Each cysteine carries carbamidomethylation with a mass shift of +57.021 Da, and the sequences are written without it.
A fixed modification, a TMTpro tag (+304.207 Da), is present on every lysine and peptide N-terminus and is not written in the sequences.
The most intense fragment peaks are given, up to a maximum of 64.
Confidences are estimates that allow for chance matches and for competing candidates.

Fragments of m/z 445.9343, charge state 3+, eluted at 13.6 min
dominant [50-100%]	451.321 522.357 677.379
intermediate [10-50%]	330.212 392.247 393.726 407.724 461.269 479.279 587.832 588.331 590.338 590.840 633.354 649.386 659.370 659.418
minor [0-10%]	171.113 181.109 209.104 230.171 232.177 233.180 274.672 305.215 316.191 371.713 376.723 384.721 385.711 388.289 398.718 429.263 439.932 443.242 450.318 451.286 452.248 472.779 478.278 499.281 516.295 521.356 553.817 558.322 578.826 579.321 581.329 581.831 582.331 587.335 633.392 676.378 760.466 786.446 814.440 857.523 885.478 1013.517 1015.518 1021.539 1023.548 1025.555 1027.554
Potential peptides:
1. SSPTHAK, probability 0.99
Modifications: only the fixed ones; Elemental formula: C46[13C]14H100N12[15N]4O17; Theoretical neutral mass: 1334.7803 Da; Cleavages seen: 6 of 6; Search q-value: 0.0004; Neutral mass: 1334.781 Da; Termini: one end was not made by the enzyme; Stretches of unproven order: none
Annotated peaks:
522.357,y2
677.379,b4
451.321,y1
479.279,b2
330.212,y3^2
659.370,b4-18
659.418,y3
649.386,a4
407.724,b5^2
392.247,b1
461.269,b2-18
398.718,b5-18^2
209.104,int HA
439.932,precursor-18^3
760.466,y4
443.242,b6^2
305.215,whole tag
814.440,b5
429.263,y5^2
181.109,int HA-28
857.523,y5
472.779,y6^2
451.286,a2
786.446,a5
885.478,b6
558.322,b3-18

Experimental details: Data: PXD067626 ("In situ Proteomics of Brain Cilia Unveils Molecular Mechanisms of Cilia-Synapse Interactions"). Organism: Mus musculus. Sample conditions: extract: streptavidin-enriched biotinylated proteins; fraction: fraction 10. Proteolysis was carried out with trypsin. Fragmentation was done with HCD.